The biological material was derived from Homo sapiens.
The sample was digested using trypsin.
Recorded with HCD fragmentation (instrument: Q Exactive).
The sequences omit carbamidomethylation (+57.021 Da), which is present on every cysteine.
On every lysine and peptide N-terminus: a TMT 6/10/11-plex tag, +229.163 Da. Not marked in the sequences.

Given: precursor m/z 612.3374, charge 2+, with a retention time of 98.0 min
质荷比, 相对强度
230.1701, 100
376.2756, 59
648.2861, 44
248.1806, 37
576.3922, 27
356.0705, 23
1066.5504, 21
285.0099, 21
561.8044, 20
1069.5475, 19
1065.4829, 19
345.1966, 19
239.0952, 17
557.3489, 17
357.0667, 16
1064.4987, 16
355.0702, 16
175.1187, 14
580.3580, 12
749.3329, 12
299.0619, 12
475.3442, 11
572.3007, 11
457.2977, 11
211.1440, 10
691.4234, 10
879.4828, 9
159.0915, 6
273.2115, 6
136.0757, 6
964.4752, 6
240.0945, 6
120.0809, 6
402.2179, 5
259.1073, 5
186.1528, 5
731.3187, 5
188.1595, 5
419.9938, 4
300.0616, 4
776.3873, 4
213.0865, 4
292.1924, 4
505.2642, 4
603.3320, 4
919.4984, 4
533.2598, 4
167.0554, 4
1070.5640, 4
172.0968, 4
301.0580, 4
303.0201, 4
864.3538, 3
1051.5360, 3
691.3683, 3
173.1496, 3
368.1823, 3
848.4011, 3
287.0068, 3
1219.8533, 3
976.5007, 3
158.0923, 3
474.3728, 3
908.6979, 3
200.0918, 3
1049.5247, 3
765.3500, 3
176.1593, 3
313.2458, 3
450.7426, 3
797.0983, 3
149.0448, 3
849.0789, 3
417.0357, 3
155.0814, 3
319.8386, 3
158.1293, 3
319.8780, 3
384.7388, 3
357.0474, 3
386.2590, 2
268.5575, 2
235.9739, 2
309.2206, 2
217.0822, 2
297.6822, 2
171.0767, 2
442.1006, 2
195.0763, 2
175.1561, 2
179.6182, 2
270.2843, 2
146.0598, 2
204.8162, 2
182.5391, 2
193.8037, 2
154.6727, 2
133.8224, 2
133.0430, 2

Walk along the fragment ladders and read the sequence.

The precursor has m/z 612.3374 and charge 2+, which gives a neutral mass of 1222.660 Da.

y series, C-terminal end first, starting from the mass of water plus a proton (19.018):
y1 376.2756: +357.2578 = K(+229.16)
y2 475.3442: +99.0686 = V
y3 576.3922: +101.0480 = T
y4 691.4234: +115.0312 = D
y6 879.4828: +188.0594 = a gap that fits G + M (order open)
The last y ion falls 344.18 short of MH+, which corresponds to D with the terminal +229.16

b series, read from the N-terminus, beginning at a proton (1.007):
b1 345.1966: +344.1893 = D with the terminal +229.16
b2 402.2179: +57.0213 = G
b3 533.2598: +131.0419 = M
b4 648.2861: +115.0263 = D
b5 749.3329: +101.0468 = T
b6 848.4011: +99.0682 = V
Step from the last b ion to MH+ less water: 357.26 = K(+229.16)

The matched sequence, DGMDTVK, has a theoretical mass of 1222.663 Da.

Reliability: confident
Explained peaks:
mz,ion
376.28,y1
475.34,y2
576.39,y3
691.42,y4
879.48,y6
345.20,b1
402.22,b2
533.26,b3
648.29,b4
749.33,b5
848.40,b6
731.32,b5-18
505.26,a3
603.33,parent-18^2
230.17,intact tag